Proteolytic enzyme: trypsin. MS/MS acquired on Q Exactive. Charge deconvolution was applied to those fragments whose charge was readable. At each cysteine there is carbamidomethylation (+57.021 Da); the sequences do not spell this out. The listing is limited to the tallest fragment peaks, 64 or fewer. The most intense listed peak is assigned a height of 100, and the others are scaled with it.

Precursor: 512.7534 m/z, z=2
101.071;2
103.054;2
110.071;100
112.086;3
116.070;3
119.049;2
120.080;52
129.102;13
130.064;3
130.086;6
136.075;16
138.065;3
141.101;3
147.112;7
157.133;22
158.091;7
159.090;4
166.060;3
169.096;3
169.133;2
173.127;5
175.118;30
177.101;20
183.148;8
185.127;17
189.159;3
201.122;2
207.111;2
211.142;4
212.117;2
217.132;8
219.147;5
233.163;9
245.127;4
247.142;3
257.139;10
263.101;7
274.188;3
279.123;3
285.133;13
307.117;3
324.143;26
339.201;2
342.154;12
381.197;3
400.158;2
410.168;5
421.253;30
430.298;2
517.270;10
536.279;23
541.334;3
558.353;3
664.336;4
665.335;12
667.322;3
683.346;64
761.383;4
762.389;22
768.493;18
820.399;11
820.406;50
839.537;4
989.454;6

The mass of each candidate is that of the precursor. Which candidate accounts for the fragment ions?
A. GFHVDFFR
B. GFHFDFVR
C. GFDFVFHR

Answer: B

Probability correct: 99%
Peak labels:
175.118: y1
274.188: y2
421.253: y3
536.279: y4
683.346: y5
820.406: y6
342.154: b3
158.091: y1-NH3
665.335: y5-H2O
324.143: b3-H2O
177.101: a2
219.147: int FV-CO
247.142: int FV
257.139: int FH-CO
263.101: int FD
285.133: int FH
400.158: int HFD
410.168: int FDF
110.071: immonium H
112.086: immonium R-NH3
120.080: immonium F